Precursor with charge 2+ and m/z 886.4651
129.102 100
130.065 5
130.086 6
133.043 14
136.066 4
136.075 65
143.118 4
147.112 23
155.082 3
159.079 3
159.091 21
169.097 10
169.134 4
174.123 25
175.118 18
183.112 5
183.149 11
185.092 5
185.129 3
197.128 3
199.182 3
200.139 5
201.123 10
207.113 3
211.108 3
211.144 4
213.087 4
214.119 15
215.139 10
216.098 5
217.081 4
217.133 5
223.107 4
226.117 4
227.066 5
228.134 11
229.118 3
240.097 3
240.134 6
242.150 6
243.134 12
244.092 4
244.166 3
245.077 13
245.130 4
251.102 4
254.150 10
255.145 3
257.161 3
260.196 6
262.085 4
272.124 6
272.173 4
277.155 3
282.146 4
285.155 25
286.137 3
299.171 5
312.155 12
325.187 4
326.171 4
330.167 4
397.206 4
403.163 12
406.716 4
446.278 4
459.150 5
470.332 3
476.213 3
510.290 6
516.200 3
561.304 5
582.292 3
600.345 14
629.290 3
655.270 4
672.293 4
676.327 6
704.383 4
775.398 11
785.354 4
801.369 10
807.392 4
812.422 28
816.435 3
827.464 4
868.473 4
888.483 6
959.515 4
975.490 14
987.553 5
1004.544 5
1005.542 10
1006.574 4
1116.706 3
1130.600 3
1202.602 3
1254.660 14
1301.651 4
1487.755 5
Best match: (cam)-VQSDGQIVLVDDWIK 75%
Identified fragments: a1 (129.102), y1-NH3 (130.086), y1 (147.112), immonium W (159.091), a2 (257.161), y2 (260.196), b2 (285.155), int(GQI) (299.171), y3 (446.278), y4 (561.304), b6-NH3 (655.270), b6 (672.293), y5 (676.327), y6 (775.398), y7 (888.483), y8 (987.553), y13 (1487.755)

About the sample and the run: The sample originates from Homo sapiens. Recorded for this sample: strain: RT-112; material: cultured cells; genotype: HDAC5 overexpression (lentiviral); health: urothelial carcinoma; medium: DMEM GlutaMAX with 10% fetal calf serum. The sample was digested using trypsin. The instrument was Q Exactive, and the fragmentation method was HCD.